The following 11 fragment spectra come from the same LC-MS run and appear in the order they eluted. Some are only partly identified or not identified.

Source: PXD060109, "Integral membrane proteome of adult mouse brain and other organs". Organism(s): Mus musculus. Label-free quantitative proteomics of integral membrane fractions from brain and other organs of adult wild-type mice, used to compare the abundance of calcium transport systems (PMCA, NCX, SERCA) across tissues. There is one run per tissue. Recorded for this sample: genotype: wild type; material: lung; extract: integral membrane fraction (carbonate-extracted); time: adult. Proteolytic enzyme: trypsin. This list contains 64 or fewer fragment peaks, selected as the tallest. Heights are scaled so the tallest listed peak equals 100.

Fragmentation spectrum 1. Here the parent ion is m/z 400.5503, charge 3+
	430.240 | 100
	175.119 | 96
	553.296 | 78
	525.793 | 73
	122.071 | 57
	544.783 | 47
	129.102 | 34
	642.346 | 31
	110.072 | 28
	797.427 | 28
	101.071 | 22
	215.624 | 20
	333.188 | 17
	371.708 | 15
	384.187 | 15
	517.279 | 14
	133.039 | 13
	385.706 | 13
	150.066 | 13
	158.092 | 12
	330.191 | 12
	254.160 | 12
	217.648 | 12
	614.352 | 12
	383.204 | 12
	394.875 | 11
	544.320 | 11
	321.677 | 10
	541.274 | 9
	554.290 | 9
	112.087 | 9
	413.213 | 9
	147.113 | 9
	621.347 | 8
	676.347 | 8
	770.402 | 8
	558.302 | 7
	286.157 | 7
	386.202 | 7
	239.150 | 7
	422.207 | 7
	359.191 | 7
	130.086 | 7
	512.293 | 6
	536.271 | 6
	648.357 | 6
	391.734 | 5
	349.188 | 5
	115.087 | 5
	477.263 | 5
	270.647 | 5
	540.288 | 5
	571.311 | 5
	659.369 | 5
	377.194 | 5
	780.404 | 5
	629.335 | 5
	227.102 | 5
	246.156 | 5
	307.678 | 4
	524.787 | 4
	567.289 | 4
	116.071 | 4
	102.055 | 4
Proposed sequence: KE(+14.02)EGALQPASR - about even, 40% / KEE(+14.02)GALQPASR - about even, 40% / KE(+14.02)EGLAQPASR - less likely, 5%
Fragment ions, assuming the first: imm Q 101.071; imm E 102.055; imm R-NH3 112.087; y1-NH3+ 158.092; y1+ 175.119; y4++ 215.624; y5-H2O++ 270.647; b6++ 321.677; y3+ 333.188; b7-NH3++ 377.194; int. QPAS 384.187; b7++ 385.706; precursor-NH3+++ 394.875; y4-NH3+ 413.213; y4+ 430.240; y10++ 536.271; y5-H2O+ 540.288; y5-NH3+ 541.274; y5+ 558.302; a6+ 614.352; b6+ 642.346; b7+ 770.402

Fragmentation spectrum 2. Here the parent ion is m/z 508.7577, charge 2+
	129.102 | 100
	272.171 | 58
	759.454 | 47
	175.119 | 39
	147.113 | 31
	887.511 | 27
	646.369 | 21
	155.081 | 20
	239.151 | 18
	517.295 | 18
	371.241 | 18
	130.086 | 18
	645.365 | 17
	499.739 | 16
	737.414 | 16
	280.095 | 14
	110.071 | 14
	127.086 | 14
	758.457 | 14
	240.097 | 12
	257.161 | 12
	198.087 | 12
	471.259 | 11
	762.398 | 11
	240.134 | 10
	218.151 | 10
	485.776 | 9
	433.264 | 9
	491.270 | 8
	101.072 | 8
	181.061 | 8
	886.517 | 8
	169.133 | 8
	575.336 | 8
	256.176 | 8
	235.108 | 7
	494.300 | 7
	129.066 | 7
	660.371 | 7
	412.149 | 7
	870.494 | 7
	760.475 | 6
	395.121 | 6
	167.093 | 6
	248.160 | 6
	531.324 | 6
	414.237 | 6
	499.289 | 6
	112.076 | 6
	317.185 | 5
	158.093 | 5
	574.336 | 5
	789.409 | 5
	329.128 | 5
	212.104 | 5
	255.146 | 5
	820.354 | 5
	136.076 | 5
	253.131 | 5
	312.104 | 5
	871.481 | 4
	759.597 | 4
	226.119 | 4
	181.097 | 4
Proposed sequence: C(+47.98)KDKYLAK - about even, 40%
Fragment ions: y1-H2O+ 129.102; y1-NH3+ 130.086; imm Y 136.076; y1+ 147.113; y2+ 218.151; b2+ 280.095; b3+ 395.121; y7++ 433.264; y4+ 494.300; y6+ 737.414

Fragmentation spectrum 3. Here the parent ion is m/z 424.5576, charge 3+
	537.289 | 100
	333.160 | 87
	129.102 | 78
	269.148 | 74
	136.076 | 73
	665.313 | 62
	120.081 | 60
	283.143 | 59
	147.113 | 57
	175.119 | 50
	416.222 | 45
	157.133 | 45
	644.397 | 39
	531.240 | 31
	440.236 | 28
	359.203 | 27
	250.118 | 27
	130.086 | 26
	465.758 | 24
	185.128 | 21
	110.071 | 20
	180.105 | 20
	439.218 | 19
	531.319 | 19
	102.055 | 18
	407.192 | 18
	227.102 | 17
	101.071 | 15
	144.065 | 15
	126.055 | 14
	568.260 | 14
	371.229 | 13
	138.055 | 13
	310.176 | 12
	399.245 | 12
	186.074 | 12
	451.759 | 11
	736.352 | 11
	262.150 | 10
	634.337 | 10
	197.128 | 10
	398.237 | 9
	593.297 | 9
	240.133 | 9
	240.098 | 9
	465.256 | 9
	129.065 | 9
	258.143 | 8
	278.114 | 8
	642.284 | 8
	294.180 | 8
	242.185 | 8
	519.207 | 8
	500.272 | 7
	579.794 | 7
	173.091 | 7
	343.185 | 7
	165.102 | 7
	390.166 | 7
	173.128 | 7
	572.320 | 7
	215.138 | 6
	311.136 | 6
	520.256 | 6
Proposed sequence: LKEIEQN(+0.98)GPSR - highly likely, 85%
Fragment ions: imm Q 101.071; imm E 102.055; y1+ 175.119; y3++ 180.105; b2+ 242.185; y2+ 262.150; y3+ 359.203; b3+ 371.229; y4+ 416.222; y10++ 579.794; y6-NH3+ 642.284

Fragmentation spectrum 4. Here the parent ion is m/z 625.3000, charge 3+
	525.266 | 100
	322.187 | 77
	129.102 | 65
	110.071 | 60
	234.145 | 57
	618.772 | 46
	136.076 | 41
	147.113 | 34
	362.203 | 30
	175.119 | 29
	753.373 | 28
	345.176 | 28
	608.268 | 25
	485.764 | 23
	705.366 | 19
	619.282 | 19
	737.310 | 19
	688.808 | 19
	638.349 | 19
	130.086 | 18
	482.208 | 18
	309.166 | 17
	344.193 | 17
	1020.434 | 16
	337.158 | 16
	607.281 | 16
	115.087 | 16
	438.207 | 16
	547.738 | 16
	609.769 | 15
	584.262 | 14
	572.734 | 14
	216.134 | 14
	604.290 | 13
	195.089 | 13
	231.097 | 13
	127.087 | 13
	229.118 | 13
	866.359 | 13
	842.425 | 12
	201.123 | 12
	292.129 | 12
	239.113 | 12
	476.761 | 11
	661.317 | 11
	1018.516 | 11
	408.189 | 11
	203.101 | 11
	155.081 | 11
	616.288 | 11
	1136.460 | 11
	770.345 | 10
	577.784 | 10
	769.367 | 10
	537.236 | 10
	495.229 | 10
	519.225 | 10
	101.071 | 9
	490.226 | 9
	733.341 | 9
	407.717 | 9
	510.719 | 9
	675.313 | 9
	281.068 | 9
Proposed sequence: AAGHTGPLHKC(+47.98)DIYQSK - highly likely, 90%
Fragment ions: imm Q 101.071; imm H 110.071; a2+ 115.087; int. GP-CO 127.087; y1-H2O+ 129.102; y1-NH3+ 130.086; imm Y 136.076; y1+ 147.113; int. GP 155.081; int. GH 195.089; int. DI-CO 201.123; y2-H2O+ 216.134; int. DI 229.118; y2+ 234.145; b6-H2O++ 239.113; int. YQ 292.129; a4+ 309.166; b4+ 337.158; y3-H2O+ 344.193; y3-NH3+ 345.176; y3+ 362.203; b5+ 438.207; b10-H2O++ 476.761; b10++ 485.764; b6+ 495.229; y4+ 525.266; b12-H2O++ 609.769; b12++ 618.772; y5+ 638.349; b13++ 675.313; b8+ 705.366; y6+ 753.373; y13++ 769.367; b9+ 842.425

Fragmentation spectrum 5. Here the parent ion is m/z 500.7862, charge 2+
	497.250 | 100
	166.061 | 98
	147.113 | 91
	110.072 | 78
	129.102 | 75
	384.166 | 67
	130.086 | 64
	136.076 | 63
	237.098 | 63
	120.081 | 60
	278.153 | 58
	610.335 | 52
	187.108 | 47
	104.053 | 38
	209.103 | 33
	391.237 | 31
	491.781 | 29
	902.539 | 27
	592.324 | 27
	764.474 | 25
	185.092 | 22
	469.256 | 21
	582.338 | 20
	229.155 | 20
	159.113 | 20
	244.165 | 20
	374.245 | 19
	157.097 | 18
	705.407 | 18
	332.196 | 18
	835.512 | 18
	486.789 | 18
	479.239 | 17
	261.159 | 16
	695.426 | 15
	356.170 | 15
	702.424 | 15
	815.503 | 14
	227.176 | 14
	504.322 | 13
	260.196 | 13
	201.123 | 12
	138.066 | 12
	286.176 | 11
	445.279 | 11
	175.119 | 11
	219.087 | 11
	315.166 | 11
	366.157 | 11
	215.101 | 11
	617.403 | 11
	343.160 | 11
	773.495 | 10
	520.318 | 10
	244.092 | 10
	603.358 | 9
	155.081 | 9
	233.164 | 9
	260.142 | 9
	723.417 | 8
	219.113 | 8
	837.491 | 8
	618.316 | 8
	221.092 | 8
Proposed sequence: (+27.99)-HAFLILMK - highly likely, 90%
Fragment ions: imm M 104.053; imm H 110.072; imm F 120.081; y1-H2O+ 129.102; y1-NH3+ 130.086; a1+ 138.066; y1+ 147.113; b1+ 166.061; a2+ 209.103; b2-H2O+ 219.087; int. AF 219.113; int. LI 227.176; int. FL-CO 233.164; b2+ 237.098; y2-H2O+ 260.142; int. FL 261.159; y2+ 278.153; int. AFL 332.196; a3+ 356.170; b3-H2O+ 366.157; int. FLI 374.245; b3+ 384.166; y3+ 391.237; int. AFLI 445.279; a4+ 469.256; b4-H2O+ 479.239; precursor-H2O++ 491.781; b4+ 497.250; y4+ 504.322; a5+ 582.338; b5-H2O+ 592.324; b5+ 610.335; y5+ 617.403; a6+ 695.426; b6-H2O+ 705.407; b6+ 723.417; y6+ 764.474; y7+ 835.512

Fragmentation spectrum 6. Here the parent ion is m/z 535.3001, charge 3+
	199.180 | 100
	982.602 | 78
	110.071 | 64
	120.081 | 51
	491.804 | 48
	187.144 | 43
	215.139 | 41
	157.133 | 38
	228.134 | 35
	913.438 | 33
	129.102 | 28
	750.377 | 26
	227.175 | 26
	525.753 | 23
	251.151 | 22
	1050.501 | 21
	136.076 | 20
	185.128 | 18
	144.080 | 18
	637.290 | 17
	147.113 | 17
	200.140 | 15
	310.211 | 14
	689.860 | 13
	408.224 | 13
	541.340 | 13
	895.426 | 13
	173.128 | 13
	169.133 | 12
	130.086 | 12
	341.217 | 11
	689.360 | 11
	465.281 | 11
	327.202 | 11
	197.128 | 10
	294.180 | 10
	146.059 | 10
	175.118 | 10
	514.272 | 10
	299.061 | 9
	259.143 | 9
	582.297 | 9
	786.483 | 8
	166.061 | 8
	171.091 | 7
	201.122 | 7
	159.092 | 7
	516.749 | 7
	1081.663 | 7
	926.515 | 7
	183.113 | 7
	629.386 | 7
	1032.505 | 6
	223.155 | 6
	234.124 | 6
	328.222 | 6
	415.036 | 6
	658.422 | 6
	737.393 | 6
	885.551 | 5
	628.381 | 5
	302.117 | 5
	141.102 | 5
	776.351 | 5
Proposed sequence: unassigned

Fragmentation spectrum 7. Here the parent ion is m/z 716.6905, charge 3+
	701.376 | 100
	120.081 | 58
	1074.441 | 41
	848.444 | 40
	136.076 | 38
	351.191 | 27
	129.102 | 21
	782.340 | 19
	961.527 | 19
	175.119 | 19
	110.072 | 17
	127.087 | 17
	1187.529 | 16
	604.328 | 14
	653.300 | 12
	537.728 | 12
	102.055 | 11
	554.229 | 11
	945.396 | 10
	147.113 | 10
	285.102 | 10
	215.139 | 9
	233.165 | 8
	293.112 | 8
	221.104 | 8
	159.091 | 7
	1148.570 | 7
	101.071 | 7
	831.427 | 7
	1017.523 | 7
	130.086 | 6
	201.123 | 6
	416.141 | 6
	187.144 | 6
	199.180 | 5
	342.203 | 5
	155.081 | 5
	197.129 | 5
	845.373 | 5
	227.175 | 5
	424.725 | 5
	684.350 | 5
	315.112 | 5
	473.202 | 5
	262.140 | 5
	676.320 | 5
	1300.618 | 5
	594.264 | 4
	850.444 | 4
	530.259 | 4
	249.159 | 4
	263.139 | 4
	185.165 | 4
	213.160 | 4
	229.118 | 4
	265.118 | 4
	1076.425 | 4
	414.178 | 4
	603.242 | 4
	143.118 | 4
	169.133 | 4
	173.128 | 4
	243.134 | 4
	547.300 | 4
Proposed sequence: GSSH(+57.02)QVEYEILFPGC(+57.02)VLR - more likely than not, 70%
Fragment ions: imm Q 101.071; imm E 102.055; imm H 110.072; imm F 120.081; int. PG-CO 127.087; imm Y 136.076; int. PG 155.081; y1+ 175.119; int. VL-CO 185.165; int. IL-CO 199.180; int. VE-CO 201.123; int. VL 213.160; int. EI-CO 215.139; int. IL 227.175; int. VE 229.118; int. EI 243.134; int. EY-CO 265.118; int. EY 293.112; int. PGC(+57.02) 315.112; y6++ 351.191; int. PGC(+57.02)V 414.178; y7++ 424.725; b8++ 473.202; b9++ 537.728; y4+ 547.300; b5+ 554.229; b10++ 594.264; y5+ 604.328; b6+ 653.300; y6-NH3+ 684.350; y6+ 701.376; b7+ 782.340; y7-NH3+ 831.427; y7+ 848.444; b8+ 945.396; y8+ 961.527; b9+ 1074.441; b10+ 1187.529; b11+ 1300.618

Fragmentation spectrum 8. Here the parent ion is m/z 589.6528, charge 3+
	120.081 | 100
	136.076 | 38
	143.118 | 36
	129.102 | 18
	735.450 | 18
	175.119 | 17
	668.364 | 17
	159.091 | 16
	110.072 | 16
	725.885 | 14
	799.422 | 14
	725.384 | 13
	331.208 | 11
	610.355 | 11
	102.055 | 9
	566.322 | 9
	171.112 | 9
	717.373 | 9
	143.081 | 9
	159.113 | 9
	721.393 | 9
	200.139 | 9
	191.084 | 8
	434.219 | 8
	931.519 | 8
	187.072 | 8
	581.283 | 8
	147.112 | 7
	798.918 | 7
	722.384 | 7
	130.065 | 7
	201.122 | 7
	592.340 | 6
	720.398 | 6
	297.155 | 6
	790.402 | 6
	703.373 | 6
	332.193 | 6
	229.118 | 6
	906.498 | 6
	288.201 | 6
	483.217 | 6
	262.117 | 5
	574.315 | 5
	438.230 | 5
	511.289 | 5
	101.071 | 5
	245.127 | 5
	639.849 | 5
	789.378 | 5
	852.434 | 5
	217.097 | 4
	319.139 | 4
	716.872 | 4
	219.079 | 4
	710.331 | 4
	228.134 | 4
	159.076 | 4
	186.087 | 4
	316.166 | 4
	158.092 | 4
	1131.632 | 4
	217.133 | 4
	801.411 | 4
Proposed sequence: GIFNGFSITLK(+14.02)EDGVR - less likely, 25% / GIFNGFSITLKE(+14.02)DGVR - less likely, 20% / GIFNGFSITLKED(+14.02)GVR - less likely, 15%
Fragment ions, assuming the first: imm E 102.055; imm F 120.081; a2+ 143.118; y1-NH3+ 158.092; b2+ 171.112; y1+ 175.119; int. FNG 319.139; y3+ 331.208; y10++ 566.322; y11++ 639.849; y12++ 668.364; y13-NH3++ 716.872; y13++ 725.384; y13++ 13C 725.885; y14-NH3++ 790.402; y14++ 798.918; y14++ 13C 799.422; y8+ 931.519; y10+ 1131.632

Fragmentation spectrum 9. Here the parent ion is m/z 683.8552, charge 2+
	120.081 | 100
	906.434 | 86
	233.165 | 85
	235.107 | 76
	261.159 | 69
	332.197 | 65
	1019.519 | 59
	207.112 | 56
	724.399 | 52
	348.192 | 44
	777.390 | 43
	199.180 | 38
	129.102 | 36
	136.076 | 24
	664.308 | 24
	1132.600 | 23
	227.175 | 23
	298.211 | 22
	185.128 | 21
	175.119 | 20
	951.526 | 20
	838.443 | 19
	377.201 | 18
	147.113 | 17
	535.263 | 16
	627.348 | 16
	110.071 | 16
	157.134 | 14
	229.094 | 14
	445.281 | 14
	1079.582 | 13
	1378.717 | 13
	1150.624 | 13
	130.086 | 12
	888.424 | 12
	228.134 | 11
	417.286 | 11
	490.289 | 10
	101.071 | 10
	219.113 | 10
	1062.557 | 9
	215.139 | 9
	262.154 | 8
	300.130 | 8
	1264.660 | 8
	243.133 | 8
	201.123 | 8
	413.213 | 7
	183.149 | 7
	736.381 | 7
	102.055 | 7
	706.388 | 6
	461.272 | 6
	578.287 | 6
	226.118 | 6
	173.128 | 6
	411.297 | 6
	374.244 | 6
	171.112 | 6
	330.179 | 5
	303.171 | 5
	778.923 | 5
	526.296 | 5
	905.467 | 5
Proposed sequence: SFLIEIQ(+0.98)C(+57.02)ISR - almost certain, 99%
Fragment ions: imm E 102.055; imm F 120.081; int. IS-CO 173.128; y1+ 175.119; int. LI-CO 199.180; int. IS 201.123; a2+ 207.112; int. IE-CO 215.139; int. LI 227.175; int. FL-CO 233.165; b2+ 235.107; int. IE 243.133; int. FL 261.159; y2+ 262.154; b3-H2O+ 330.179; b3+ 348.192; int. FLI 374.244; b4+ 461.272; y4+ 535.263; y5+ 664.308; y6+ 777.390; y7-H2O+ 888.424; y7+ 906.434; y8+ 1019.519; y9+ 1132.600

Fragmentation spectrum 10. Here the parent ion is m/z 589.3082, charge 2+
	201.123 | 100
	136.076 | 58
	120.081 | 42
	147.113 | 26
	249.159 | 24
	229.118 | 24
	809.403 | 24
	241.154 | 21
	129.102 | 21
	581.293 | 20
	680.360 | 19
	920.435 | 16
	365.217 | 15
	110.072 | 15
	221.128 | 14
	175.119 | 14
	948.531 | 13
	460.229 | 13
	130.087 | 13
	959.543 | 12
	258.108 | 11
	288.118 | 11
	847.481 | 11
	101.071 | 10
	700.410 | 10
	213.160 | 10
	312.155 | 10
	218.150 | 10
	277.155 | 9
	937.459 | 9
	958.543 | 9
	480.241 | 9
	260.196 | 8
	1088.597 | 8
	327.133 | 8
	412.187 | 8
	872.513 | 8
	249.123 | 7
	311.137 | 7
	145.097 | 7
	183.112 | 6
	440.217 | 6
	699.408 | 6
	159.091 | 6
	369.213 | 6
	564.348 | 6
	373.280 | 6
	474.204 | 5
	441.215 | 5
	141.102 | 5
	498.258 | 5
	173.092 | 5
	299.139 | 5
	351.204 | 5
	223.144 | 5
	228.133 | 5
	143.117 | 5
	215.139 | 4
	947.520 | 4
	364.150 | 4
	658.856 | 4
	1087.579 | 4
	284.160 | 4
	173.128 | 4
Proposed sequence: (+27.99)-LVQEVTDFAK - highly likely, 85%
Fragment ions: imm Q 101.071; imm F 120.081; y1-H2O+ 129.102; y1-NH3+ 130.087; y1+ 147.113; y2-NH3+ 201.123; a2+ 213.160; y2+ 218.150; b2-H2O+ 223.144; int. VQ 228.133; int. EV 229.118; b2+ 241.154; int. QE 258.108; b3-H2O+ 351.204; int. TDF 364.150; y3+ 365.217; b3+ 369.213; y8-H2O++ 460.229; y4+ 480.241; b4+ 498.258; y5+ 581.293; y6+ 680.360; y7+ 809.403; y8-NH3+ 920.435; y8+ 937.459

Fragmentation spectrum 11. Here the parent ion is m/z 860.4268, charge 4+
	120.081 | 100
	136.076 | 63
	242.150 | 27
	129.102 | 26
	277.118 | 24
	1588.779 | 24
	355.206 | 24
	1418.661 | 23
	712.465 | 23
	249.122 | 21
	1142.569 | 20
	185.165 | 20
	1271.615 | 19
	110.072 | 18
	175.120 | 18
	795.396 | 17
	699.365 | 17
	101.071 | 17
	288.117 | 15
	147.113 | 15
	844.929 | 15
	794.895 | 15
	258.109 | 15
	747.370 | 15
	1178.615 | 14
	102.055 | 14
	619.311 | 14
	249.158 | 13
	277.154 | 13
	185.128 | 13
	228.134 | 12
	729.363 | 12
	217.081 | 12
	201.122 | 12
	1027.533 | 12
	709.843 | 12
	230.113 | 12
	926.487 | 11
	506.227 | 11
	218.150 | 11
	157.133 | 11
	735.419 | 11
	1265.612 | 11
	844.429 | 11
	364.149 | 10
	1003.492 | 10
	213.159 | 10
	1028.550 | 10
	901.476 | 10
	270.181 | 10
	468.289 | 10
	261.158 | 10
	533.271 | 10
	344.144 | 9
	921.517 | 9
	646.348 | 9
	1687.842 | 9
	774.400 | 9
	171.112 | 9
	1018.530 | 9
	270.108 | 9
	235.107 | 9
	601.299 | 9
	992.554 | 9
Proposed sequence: FQ(+0.98)SAAIGALQEASEAYLVGLFEDTNLC(+57.02)AIHAK - almost certain, 98%
Fragment ions: imm Q 101.071; imm E 102.055; imm H 110.072; imm F 120.081; y1-H2O+ 129.102; imm Y 136.076; y1+ 147.113; int. AI-CO 157.133; int. IG 171.112; int. AI 185.128; int. LV-CO 185.165; y2-NH3+ 201.122; int. LV 213.159; int. Q(+0.98)S 217.081; y2+ 218.150; int. NL 228.134; int. SAA 230.113; int. AY 235.107; int. LQ 242.150; a2+ 249.122; int. YL-CO 249.158; int. QE 258.109; int. LF 261.158; int. Q(+0.98)SA-H2O 270.108; int. LVG 270.181; b2+ 277.118; int. YL 277.154; int. Q(+0.98)SA 288.117; y3+ 355.206; b3+ 364.149; y4+ 468.289; b5+ 506.227; b6-H2O+ 601.299; b6+ 619.311; y6+ 699.365; y12++ 709.843; b8-H2O+ 729.363; b8+ 747.370; y14++ 794.895; y14++ 13C 795.396; y15++ 844.429; y15++ 13C 844.929; y8+ 926.487; y9+ 1027.533; y10+ 1142.569; y11+ 1271.615; y12+ 1418.661; y14+ 1588.779; y15+ 1687.842